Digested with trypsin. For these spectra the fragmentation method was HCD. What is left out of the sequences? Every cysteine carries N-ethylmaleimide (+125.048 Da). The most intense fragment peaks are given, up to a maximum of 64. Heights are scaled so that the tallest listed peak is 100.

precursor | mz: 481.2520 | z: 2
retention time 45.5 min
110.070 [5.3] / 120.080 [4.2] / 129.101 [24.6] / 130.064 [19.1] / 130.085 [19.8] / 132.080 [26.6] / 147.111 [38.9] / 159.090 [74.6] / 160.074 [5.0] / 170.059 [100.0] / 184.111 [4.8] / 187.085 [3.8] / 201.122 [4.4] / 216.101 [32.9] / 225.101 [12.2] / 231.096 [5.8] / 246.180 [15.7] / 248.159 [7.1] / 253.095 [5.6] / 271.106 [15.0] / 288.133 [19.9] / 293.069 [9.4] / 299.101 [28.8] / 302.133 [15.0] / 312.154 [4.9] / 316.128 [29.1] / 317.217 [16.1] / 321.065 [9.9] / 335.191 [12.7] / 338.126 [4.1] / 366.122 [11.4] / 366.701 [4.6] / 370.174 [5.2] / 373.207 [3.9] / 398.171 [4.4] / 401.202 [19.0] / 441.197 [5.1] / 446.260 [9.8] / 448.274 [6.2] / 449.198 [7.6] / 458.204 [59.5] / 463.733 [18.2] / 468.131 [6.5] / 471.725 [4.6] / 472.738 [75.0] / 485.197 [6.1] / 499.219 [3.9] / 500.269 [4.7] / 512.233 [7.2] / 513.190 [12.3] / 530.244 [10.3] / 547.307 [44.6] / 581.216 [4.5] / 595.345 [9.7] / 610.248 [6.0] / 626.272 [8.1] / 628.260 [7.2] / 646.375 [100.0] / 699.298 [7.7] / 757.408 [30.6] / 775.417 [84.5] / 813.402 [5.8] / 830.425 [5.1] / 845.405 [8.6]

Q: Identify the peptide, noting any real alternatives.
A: WEVTEAVK (near certain, 99%)

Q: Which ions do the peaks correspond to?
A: 129.101 -> y1-H2O; 130.085 -> y1-NH3; 147.111 -> y1; 159.090 -> imm(W); 201.122 -> internal-VT; 231.096 -> internal-TE; 246.180 -> y2; 288.133 -> a2; 302.133 -> internal-TEA; 316.128 -> b2; 317.217 -> y3; 401.202 -> internal-VTEA; 446.260 -> y4; 472.738 -> prec-NH3(2+); 547.307 -> y5; 646.375 -> y6; 757.408 -> y7-H2O; 775.417 -> y7

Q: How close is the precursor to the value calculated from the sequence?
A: Expected m/z 481.2531; deviation -2.3 ppm.

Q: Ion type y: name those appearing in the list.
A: y1, y2, y3, y4, y5, y6 and y7.

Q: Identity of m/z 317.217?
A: The annotation at m/z 317.217 is y3, which stands for the last 3 residues (AVK), charge 1+.

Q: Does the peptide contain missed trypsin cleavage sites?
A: Missed cleavages: none.